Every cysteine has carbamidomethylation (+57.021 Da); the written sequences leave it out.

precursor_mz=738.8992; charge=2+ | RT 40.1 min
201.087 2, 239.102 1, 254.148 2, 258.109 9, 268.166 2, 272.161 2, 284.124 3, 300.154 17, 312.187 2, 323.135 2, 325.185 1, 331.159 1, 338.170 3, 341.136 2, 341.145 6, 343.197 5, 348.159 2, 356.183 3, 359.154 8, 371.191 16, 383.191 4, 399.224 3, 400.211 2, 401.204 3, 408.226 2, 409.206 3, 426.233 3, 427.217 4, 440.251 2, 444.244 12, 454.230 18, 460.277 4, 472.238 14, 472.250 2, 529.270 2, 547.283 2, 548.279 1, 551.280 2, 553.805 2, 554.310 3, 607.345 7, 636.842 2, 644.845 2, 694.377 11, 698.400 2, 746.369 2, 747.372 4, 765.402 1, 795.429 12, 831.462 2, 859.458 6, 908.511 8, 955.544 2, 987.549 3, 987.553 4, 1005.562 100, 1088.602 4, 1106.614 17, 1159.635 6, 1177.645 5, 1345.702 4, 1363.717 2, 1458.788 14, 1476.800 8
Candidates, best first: {"LGEATPLTSFAEIK": "very strong, 99%"}
Theoretical neutral mass: 1475.7872 Da | Share of listed intensity explained: 76% | Bond coverage: 9 of 13 | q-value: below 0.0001 | Protein match: TetR-family transcriptional regulator (CCNA_03296, A0A0H3CCR9) | Protein's organism: Caulobacter vibrioides
Identified fragments: y9 = 1005.562 | b5-18 = 454.230 | y10 = 1106.614 | b3 = 300.154 | b4 = 371.191 | b5 = 472.238 | y7 = 795.429 | a5 = 444.244 | y6 = 694.377 | int GEA = 258.109 | int GEAT = 359.154 | parent = 1476.800 | y8 = 908.511 | y5 = 607.345 | y11-18 = 1159.635 | y11 = 1177.645 | a4 = 343.197 | y10-18 = 1088.602 | y13-18 = 1345.702 | y4 = 460.277 | int PLTS = 399.224 | y9-18 = 987.549 | y10^2 13C = 554.310 | y12-18^2 = 644.845 | int EA = 201.087 | y10^2 = 553.805 | b6-18 = 551.280 | y13 = 1363.717 | a3 = 272.161 | b8-18 = 765.402

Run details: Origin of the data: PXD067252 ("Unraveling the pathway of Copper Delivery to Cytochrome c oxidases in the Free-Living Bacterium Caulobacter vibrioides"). This sample is of Caulobacter vibrioides NA1000 origin. Conditions of this sample: strain: NA1000; material: whole cells. Proteolysis: trypsin. The instrument in this experiment was timsTOF Pro.